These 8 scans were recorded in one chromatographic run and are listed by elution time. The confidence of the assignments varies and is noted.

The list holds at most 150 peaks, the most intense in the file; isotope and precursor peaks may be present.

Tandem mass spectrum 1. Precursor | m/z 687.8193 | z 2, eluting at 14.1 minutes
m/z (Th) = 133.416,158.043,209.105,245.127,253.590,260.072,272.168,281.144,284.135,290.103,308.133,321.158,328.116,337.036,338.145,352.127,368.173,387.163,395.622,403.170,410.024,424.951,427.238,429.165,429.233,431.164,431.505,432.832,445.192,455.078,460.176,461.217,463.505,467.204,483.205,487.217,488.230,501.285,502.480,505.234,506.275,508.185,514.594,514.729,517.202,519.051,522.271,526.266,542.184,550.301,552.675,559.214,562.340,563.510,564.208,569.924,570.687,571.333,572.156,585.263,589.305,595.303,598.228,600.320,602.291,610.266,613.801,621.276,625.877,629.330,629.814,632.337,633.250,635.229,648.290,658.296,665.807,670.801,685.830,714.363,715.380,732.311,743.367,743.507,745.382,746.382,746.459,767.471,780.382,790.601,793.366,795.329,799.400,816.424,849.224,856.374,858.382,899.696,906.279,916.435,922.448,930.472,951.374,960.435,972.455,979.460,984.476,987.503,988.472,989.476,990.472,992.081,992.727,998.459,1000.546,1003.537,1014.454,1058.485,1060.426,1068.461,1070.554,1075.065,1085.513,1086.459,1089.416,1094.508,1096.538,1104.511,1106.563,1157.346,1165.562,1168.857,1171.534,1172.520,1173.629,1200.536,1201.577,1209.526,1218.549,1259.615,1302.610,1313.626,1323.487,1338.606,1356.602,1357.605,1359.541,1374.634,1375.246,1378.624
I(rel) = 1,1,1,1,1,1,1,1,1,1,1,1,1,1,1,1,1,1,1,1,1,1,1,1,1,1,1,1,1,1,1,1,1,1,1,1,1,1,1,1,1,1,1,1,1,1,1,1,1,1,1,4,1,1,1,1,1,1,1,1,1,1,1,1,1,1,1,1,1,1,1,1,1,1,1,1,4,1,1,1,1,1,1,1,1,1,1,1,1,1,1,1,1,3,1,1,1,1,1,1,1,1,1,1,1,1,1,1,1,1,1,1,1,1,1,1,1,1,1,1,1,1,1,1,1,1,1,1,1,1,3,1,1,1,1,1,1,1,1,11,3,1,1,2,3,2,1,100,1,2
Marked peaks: {"321.158": "y2-NH3", "387.163": "b3", "542.184": "b5-NH3", "559.214": "b5", "585.263": "y4-NH3", "602.291": "y4", "715.380": "y5", "799.400": "y6-NH3", "816.424": "y6", "856.374": "b8-H2O", "988.472": "y8", "989.476": "y8 isotope", "1086.459": "y9-NH3", "1172.520": "a10", "1200.536": "b10", "1259.615": "y10", "1374.634": "precursor"}
Potential peptides: {"DRDGN[+0.9840]TLTYYR": "30%"}

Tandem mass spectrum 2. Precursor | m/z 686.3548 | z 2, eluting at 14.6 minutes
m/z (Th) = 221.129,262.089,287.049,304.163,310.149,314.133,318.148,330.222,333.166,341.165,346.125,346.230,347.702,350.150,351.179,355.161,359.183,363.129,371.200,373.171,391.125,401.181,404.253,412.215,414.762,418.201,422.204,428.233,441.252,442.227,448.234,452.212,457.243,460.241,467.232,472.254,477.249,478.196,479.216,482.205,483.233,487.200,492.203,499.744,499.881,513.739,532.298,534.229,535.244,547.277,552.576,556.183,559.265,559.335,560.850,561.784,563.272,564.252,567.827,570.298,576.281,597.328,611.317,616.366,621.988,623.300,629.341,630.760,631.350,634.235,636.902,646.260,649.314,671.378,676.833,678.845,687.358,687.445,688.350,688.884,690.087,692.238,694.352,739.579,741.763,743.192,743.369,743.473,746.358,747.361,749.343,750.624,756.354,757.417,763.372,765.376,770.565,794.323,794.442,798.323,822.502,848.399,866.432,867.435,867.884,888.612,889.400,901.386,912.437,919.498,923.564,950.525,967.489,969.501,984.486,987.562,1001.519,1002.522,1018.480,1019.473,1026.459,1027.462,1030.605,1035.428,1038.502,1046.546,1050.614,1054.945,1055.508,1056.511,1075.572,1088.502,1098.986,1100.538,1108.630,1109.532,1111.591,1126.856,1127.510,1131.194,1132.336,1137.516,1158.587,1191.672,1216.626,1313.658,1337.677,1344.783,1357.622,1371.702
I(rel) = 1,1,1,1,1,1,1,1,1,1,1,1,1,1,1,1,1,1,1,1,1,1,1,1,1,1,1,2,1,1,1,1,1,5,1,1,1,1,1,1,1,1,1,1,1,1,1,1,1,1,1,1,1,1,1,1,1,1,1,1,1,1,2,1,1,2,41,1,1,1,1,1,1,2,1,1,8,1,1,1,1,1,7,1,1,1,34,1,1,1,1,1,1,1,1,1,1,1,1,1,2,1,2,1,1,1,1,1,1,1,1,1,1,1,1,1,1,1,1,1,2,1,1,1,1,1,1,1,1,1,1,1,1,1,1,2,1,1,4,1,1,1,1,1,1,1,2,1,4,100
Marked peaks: {"418.201": "y3-NH3", "428.233": "b3", "460.241": "b8-H2O++", "532.298": "y4", "611.317": "b5-NH3", "629.341": "y5", "743.369": "b6", "1100.538": "b9", "1158.587": "y10", "1371.702": "precursor"}
Potential peptides: {"[+57.0215]-RVDTVDPPYPR": "15%", "RVD[+57.0215]TVDPPYPR": "10%"}
These differ only in where the modification sits.

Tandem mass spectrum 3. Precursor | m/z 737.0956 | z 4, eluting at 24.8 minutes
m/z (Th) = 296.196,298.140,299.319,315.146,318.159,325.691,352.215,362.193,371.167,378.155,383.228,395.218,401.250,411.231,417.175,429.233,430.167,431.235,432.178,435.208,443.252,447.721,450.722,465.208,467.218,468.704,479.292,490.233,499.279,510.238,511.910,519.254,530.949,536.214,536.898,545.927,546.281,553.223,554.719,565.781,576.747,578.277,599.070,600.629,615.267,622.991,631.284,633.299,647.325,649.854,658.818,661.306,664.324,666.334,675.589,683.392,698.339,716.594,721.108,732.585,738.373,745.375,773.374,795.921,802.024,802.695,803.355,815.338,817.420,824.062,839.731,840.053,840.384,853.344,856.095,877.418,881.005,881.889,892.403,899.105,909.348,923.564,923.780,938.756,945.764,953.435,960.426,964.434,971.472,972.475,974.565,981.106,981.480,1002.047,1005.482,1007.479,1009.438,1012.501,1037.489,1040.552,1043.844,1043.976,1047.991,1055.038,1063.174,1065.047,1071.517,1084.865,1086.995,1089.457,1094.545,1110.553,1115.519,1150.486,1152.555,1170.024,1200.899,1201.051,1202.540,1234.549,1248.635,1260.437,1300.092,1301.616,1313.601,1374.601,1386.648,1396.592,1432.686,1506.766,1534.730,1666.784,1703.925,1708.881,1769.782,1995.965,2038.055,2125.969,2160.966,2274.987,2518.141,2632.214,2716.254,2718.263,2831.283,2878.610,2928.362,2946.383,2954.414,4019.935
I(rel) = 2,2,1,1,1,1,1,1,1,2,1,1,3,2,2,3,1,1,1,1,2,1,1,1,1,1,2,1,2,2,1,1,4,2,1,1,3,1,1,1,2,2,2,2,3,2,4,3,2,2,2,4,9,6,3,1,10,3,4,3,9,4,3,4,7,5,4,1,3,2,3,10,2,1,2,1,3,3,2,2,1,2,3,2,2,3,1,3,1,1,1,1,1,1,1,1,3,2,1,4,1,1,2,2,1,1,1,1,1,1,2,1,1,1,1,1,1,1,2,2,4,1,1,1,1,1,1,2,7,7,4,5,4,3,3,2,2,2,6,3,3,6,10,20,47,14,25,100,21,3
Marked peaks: {"298.140": "b3-H2O", "411.231": "b4-H2O", "429.233": "b4", "510.238": "y8++", "546.281": "y4", "661.306": "y5", "732.585": "precursor-H2O++++", "802.024": "y19+++", "839.731": "y20+++", "877.418": "y21+++", "1202.540": "y19++", "1534.730": "b13-NH3", "2160.966": "y17", "2274.987": "y18"}
Potential peptides: {"IDSLLENDRQ[+0.9840]QTHM[+15.9949]LDVMQDHFSR": "25%", "IDSLLEN[+0.9840]DRQQTHMLDVM[+15.9949]QDHFSR": "5%", "IDSLLENDRQQ[+0.9840]THMLDVM[+15.9949]QDHFSR": "5%", "IDSLLENDRQ[+0.9840]QTHMLDVM[+15.9949]QDHFSR": "5%"}
These differ only in where the modification sits.

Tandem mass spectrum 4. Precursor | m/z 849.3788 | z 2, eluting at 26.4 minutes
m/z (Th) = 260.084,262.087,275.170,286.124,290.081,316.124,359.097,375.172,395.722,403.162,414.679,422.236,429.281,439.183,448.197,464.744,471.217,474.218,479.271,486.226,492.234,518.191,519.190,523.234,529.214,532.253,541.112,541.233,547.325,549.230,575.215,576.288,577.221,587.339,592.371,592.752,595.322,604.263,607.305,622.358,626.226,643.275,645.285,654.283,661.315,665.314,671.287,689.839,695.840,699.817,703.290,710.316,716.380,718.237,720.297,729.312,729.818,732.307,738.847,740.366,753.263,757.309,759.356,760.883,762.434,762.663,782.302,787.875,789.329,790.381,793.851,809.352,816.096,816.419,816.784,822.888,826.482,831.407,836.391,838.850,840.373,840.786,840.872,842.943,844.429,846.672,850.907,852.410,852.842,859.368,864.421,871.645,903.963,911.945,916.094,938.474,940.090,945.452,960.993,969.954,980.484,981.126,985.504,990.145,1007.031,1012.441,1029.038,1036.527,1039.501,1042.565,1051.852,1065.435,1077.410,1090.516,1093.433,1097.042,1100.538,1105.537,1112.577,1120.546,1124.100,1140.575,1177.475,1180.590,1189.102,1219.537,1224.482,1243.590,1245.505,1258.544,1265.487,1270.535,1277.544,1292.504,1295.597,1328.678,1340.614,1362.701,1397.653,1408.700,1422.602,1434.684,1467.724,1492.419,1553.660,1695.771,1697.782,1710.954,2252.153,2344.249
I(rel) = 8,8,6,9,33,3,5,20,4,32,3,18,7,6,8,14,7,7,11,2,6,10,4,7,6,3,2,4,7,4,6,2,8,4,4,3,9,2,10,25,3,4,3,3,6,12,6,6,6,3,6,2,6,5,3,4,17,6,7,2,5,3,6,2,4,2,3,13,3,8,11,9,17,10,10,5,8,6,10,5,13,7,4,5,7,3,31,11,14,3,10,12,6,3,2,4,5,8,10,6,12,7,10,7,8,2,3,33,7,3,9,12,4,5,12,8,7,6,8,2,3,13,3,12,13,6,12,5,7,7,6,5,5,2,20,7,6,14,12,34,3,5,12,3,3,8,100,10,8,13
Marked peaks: {"262.087": "a2", "275.170": "y2", "290.081": "b2", "316.124": "GSGN internal", "375.172": "a3", "403.162": "b3", "422.236": "y3", "518.191": "b4", "519.190": "b4 isotope", "575.215": "b5", "622.358": "y5", "695.840": "y13-H2O++", "840.373": "precursor-H2O++", "840.872": "precursor-H2O++ isotope", "1036.527": "y9", "1105.537": "y10-H2O", "1177.475": "b11", "1180.590": "y11", "1295.597": "y12", "1408.700": "y13"}
Potential peptides: {"C[+57.0215]EIDGSGNGWTVFQK": "99%"}

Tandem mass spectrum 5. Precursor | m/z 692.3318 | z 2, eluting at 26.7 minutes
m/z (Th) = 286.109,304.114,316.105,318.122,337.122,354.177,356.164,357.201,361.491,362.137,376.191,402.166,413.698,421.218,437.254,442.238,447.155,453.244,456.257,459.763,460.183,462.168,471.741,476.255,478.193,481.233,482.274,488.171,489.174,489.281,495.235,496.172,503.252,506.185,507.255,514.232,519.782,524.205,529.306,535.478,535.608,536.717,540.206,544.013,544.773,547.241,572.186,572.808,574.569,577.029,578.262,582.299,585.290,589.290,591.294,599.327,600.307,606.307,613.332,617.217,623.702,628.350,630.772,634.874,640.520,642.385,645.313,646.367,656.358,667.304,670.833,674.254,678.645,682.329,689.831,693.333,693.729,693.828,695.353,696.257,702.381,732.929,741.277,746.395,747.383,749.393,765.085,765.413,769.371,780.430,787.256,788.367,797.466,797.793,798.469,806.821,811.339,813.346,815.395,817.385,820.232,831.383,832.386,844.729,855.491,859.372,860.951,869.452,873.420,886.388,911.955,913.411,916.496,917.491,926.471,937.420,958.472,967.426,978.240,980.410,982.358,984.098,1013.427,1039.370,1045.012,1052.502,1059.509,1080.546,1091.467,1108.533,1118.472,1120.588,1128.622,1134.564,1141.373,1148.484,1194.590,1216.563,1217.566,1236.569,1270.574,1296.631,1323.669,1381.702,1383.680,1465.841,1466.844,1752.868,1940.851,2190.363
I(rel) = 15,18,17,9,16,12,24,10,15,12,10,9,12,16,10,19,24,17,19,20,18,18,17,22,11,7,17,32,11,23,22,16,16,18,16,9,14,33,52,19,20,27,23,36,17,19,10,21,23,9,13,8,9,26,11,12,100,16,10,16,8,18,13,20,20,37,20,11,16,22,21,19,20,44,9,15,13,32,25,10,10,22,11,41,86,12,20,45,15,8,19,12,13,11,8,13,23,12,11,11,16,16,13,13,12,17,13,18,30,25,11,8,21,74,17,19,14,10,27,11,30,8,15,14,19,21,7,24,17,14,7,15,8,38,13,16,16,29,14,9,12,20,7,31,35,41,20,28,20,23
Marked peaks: {"286.109": "b3-H2O", "304.114": "b3", "376.191": "y3", "489.281": "y4", "506.185": "b5-H2O", "524.205": "b5", "582.299": "y5-H2O", "589.290": "y10-H2O++", "600.307": "y5", "747.383": "y6", "917.491": "y8", "1080.546": "y9", "1296.631": "y11"}
Potential peptides: {"STDYGIFQ[-17.0265]INSR": "70%"}

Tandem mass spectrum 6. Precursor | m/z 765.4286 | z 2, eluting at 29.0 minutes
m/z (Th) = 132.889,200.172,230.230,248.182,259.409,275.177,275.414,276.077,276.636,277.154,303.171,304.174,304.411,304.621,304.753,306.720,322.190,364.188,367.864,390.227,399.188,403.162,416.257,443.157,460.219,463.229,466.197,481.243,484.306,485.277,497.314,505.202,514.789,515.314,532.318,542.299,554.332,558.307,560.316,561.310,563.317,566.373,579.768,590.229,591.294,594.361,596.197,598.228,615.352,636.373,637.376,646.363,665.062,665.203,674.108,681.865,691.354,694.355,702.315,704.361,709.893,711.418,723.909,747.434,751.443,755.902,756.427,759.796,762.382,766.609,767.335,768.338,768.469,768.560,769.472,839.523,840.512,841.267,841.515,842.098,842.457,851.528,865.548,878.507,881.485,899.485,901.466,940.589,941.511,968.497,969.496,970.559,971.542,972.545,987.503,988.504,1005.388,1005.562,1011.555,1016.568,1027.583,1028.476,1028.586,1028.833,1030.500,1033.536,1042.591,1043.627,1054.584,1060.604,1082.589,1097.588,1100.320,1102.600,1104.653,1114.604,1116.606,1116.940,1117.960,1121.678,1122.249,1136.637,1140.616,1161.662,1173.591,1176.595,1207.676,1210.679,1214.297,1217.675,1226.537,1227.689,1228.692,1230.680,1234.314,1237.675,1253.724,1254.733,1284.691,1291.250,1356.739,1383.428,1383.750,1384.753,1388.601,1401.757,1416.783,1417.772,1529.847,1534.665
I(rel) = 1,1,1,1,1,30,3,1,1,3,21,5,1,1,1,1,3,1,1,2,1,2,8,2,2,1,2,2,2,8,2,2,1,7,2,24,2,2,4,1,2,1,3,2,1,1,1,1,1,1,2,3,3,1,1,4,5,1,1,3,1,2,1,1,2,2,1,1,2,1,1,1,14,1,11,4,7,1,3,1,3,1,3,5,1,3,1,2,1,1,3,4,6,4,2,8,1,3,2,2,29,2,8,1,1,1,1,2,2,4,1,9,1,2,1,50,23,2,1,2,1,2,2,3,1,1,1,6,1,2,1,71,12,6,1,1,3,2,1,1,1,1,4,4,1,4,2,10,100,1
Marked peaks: {"275.177": "a2", "277.154": "YI internal", "303.171": "b2", "304.174": "b2 isotope", "364.188": "YIS internal", "416.257": "b3", "485.277": "b4-H2O", "497.314": "y5-H2O", "515.314": "y5", "532.318": "a5", "542.299": "b5-H2O", "560.316": "b5", "691.354": "b6", "751.443": "y7-NH3", "756.427": "precursor-H2O++", "762.382": "b7", "768.469": "y7", "769.472": "y7 isotope", "839.523": "y8", "970.559": "y9", "1027.583": "y10", "1028.586": "y10 isotope", "1097.588": "y11-NH3", "1114.604": "y11", "1210.679": "y12-NH3", "1227.689": "y12", "1228.692": "y12 isotope", "1383.750": "b13", "1384.753": "b13 isotope", "1529.847": "precursor"}
Potential peptides: {"[+26.0157]-IYISGMAPRPSLAK": "85%"}

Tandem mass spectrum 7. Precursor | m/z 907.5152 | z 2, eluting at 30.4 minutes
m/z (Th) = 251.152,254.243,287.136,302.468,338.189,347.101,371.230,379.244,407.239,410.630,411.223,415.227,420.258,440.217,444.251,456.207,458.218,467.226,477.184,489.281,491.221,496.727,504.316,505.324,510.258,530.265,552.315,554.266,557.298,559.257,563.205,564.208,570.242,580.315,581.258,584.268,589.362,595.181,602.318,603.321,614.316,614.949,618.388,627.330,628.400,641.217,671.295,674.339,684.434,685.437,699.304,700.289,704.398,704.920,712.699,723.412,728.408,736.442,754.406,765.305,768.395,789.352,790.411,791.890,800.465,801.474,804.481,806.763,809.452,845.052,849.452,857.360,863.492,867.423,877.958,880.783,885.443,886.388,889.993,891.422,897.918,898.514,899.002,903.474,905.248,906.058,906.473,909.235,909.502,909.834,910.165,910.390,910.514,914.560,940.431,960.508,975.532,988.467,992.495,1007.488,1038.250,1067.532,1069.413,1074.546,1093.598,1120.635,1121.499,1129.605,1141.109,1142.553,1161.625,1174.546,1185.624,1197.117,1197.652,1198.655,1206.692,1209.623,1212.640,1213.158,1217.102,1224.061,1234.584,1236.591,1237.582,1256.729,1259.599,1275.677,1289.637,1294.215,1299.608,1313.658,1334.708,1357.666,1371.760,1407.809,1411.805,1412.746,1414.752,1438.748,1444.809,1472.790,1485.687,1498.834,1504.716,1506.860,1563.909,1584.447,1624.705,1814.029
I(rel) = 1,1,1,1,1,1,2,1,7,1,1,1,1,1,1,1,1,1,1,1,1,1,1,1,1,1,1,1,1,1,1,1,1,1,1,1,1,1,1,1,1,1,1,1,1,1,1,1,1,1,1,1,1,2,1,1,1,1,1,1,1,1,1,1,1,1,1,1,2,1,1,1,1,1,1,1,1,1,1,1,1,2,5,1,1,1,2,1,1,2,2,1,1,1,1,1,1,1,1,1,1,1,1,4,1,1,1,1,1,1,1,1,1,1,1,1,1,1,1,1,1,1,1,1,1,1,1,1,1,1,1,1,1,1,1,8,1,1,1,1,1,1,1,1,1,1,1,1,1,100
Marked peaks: {"251.152": "b2", "379.244": "a4", "407.239": "b4", "614.316": "y5", "704.398": "b7", "898.514": "precursor-H2O++", "899.002": "precursor-NH3++", "1093.598": "y10-NH3", "1197.652": "y11", "1198.655": "y11 isotope", "1407.809": "y13", "1506.860": "y14", "1563.909": "y15", "1814.029": "precursor"}
Potential peptides: {"HLGVPLSVGVQLQDVPR": "30%"}

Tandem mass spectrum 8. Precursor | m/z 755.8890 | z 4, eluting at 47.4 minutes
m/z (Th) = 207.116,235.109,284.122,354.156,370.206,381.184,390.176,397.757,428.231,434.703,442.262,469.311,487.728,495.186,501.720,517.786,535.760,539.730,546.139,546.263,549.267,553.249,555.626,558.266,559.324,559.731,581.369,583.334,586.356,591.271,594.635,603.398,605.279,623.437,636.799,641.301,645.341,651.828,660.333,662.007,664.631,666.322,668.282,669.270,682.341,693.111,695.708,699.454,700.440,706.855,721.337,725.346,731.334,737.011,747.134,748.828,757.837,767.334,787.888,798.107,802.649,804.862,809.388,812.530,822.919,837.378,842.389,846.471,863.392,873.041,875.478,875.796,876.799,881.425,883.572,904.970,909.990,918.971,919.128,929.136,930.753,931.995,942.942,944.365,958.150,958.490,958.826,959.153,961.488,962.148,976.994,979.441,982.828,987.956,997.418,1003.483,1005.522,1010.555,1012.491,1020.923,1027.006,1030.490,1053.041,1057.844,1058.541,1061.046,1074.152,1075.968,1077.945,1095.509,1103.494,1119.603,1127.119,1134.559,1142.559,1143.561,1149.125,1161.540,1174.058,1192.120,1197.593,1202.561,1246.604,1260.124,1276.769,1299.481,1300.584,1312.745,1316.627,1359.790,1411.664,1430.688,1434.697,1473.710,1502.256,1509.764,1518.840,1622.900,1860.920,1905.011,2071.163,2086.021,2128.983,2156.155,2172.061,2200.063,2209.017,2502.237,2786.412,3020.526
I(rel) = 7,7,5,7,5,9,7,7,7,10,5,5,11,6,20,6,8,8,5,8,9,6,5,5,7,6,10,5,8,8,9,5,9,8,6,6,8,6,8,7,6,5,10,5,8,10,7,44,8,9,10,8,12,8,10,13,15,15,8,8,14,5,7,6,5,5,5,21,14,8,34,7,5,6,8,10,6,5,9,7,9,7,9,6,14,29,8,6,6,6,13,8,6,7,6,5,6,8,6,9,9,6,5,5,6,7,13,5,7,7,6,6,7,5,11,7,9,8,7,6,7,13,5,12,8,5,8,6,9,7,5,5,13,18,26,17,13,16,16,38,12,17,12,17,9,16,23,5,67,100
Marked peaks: {"207.116": "a2", "235.109": "b2", "397.757": "y7-H2O++", "501.720": "b9++", "549.267": "b10-H2O++", "558.266": "b10++", "586.356": "y5", "699.454": "y6", "757.837": "b14-H2O++", "812.530": "y7", "883.572": "y8", "929.136": "y25+++", "958.150": "y26+++", "958.490": "b26+++", "958.826": "b26+++ isotope", "959.153": "b26+++ 2nd isotope", "1095.509": "b20-H2O++", "1202.561": "b11", "1359.790": "y12", "1905.011": "y17"}
Potential peptides: {"FSYSSGHVHLSSENKFQNSAILTIQPK via the M+1 peak": "65%", "FSYSSGHVHLSSEN[+0.9840]KFQNSAILTIQPK": "10%"}
A deamidated peptide is hard to tell from a heavier isotope of the unmodified one.

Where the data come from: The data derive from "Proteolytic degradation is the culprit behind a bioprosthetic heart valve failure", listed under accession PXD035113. The material is from Homo sapiens. Leaflet tissue homogenised in T-PER with protease inhibitors, acetone precipitation, urea, DTT/iodoacetamide, trypsin digestion, C18 ZipTip desalting; nanoUHPLC C18 (Bruker Fifteen column), timsTOF Pro DDA-PASEF, positive mode. Digestion protease: trypsin.